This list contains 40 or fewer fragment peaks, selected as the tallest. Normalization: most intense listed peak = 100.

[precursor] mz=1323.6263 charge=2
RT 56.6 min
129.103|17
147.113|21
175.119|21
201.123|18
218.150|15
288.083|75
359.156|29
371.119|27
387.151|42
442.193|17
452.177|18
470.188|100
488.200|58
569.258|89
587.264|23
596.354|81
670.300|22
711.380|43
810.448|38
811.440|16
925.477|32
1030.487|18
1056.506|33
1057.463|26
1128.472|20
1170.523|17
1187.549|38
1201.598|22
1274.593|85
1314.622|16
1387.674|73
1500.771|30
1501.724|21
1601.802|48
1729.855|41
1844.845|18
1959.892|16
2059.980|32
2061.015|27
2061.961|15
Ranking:
  DGDVTVTNDGATILSMMDVDHQIAK - very high, 99%
Mass error: +2.6 ppm; From protein: T-complex protein 1 subunit epsilon (CCT5, P48643); Organism: Homo sapiens; Observed mass: 2645.238 Da; Order not shown by the fragments: D1-D3, T7-D9, G10-A11, H21-I23
Fragment annotation:
129.103|17 "y1-H2O"
147.113|21 "y1"
175.119|21 "?"
201.123|18 "y2-NH3"
218.150|15 "y2"
288.083|75 "b3"
359.156|29 "a4"
371.119|27 "?"
387.151|42 "b4"
442.193|17 "?"
452.177|18 "?"
470.188|100 "b5-H2O"
488.200|58 "b5"
569.258|89 "b6-H2O"
587.264|23 "b6"
596.354|81 "y5"
670.300|22 "b7-H2O"
711.380|43 "y6"
810.448|38 "y7"
811.440|16 "?"
925.477|32 "y8"
1030.487|18 "y19(2+)"
1056.506|33 "y9"
1057.463|26 "?"
1128.472|20 "b12-H2O"
1170.523|17 "y10-NH3"
1187.549|38 "y10"
1201.598|22 "?"
1274.593|85 "y11"
1314.622|16 "precursor-H2O(2+)"
1387.674|73 "y12"
1500.771|30 "y13"
1501.724|21 "?"
1601.802|48 "y14"
1729.855|41 "y16"
1844.845|18 "?"
1959.892|16 "?"
2059.980|32 "y19"
2061.015|27 "?"
2061.961|15 "?"

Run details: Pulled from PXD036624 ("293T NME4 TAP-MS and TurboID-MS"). Sample species: Homo sapiens. Sample conditions: strain: HEK293T; material: cells; treatment: bait: NME4. Enzyme used for proteolysis: trypsin. Note that the data were acquired on Q Exactive HF with HCD fragmentation.